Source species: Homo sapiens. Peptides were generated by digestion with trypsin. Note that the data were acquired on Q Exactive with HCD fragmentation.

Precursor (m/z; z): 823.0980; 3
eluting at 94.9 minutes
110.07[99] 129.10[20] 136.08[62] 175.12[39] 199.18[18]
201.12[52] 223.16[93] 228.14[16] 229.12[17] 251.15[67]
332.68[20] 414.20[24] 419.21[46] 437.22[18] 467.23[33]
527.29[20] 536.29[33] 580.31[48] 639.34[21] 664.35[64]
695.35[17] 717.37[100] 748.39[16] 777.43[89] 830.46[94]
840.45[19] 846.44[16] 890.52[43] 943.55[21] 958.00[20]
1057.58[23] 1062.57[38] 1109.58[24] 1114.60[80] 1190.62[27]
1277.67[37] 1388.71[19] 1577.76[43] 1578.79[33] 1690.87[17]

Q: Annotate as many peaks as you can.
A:
y1 +R 175.12
y3 +YE 467.23
y4 +L 580.31
y5 +H 717.37
y6 +L 830.46
y7 +I 943.55
y8 +N 1057.58
y9 +G 1114.60
y10 +Y 1277.67
y10 2+ 639.34
y13 +GDQ 1577.76
y14 +L 1690.87
b2 +HI 251.15
b3 +E(cam) 437.22
b4 +V 536.29
b5 +Q 664.35
b5 2+ 332.68
b6 +I 777.43
b7 +L 890.52
b9 +GD 1062.57
b10 +Q 1190.62
y11-NH3 1388.71
y16-NH3 2+ 958.00
b3-H2O 419.21
a2 223.16
internal VQ 228.14
internal E(cam)VQ 414.20
internal IE(cam)VQ 527.29
H immonium 110.07
Y immonium 136.08

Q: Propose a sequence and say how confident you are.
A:
1) HIE(cam)VQILGDQYGNILHLYER (85%)

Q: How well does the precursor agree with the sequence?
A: Expected m/z 823.0958; deviation +2.7 ppm.

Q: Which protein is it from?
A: Pyruvate carboxylase, mitochondrial (PC, P11498), residues 244 to 263.